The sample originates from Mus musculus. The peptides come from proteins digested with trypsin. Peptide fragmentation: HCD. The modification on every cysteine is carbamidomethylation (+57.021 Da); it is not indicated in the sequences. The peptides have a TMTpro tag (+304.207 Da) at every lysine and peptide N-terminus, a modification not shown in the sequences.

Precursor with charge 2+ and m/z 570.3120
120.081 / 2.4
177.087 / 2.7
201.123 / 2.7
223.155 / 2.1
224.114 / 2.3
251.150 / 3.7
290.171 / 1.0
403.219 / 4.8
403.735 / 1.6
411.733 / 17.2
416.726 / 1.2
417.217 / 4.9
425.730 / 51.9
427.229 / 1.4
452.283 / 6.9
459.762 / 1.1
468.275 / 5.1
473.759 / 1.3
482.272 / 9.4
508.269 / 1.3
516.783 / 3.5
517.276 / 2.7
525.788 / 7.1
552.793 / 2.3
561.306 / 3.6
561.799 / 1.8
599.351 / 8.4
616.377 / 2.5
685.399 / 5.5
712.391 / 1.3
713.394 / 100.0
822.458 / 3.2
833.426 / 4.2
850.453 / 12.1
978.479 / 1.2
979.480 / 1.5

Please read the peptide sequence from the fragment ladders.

Precursor m/z 570.3120, charge 2+, neutral mass 1138.609 Da.

y ladder, read from the C-terminal end, beginning with water plus a proton (19.018):
y2 177.087: +158.069 = possibly A + S, or G + T
y3 290.171: +113.084 = L/I
y4 427.229: +137.058 = H
MH+ minus the last y ion: 712.39 = a gap, left open

With a proton (1.007) as the starting point, the b ladder from the N-terminus reads:
b1 452.283: +451.276 = F with the terminal +304.21
b2 599.351: +147.068 = F
b3 713.394: +114.043 = N
b4 850.453: +137.059 = H
MH+ - H2O - last b ion: 271.15 = a gap, left open

From these steps alone: FFNHL<gap 158.069>. L is written for L/I.

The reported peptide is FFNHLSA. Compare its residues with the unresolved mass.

SA weighs 158.069, for the gap of 158.069.
Whole peptide: calculated 1138.610 Da, measured 1138.609.

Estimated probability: 99%
Peak identities: 120.081 = imm(F), 177.087 = y2, 201.123 = int. LS, 223.155 = int. HL-28, 251.150 = int. HL, 290.171 = y3, 416.726 = b4-18^2, 417.217 = b4-17^2, 425.730 = b4^2, 427.229 = y4, 452.283 = b1, 473.759 = b5-17^2, 482.272 = b5^2, 516.783 = b6-18^2, 517.276 = b6-17^2, 525.788 = b6^2, 561.306 = parent-18^2, 561.799 = parent-17^2, 599.351 = b2, 685.399 = a3, 713.394 = b3, 822.458 = a4, 833.426 = b4-17, 850.453 = b4